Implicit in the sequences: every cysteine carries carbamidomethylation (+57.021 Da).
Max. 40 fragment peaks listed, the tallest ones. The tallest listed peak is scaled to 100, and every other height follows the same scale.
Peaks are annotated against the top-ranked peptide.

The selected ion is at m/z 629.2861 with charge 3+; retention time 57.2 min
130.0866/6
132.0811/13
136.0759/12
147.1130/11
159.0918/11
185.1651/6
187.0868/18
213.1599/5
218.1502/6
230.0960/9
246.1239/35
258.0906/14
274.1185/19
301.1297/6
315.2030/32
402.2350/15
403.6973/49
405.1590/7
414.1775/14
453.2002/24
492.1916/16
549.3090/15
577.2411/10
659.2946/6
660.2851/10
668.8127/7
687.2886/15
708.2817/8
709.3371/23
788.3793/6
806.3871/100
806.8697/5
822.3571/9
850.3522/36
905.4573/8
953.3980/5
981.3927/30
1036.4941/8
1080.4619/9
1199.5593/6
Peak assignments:
147.1130 y1
218.1502 y2
315.2030 y3
402.2350 y4
549.3090 y5
709.3371 y6
806.3871 y7
403.6973 y7(2+)
905.4573 y8
1036.4941 y9
1199.5593 y10
668.8127 y11(2+)
806.8697 y13(2+)
274.1185 b2
687.2886 b5
850.3522 b6
981.3927 b7
1080.4619 b8
130.0866 y1-NH3
788.3793 y7-H2O
246.1239 a2
659.2946 a5
822.3571 a6
953.3980 a7
230.0960 internal PC-CO
258.0906 internal PC
301.1297 internal HY
405.1590 internal PCF
414.1775 internal FEH
492.1916 internal PCFS
577.2411 internal FEHY
660.2851 internal PCFSPA
136.0759 imm. Y
159.0918 imm. W
Top hit: SWFEHYMVPCFSPAK
Match probability: 99%
Alternative assignments: none found
Intensity explained: 88%
Backbone bonds with an ion: 12 of 14
Species: Photorhabdus laumondii
Observed mass: 1884.836 Da

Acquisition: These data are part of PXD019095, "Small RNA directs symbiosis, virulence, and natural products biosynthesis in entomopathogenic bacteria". The analysed material came from Photorhabdus laumondii. Proteins were digested with trypsin. Acquired on Q Exactive.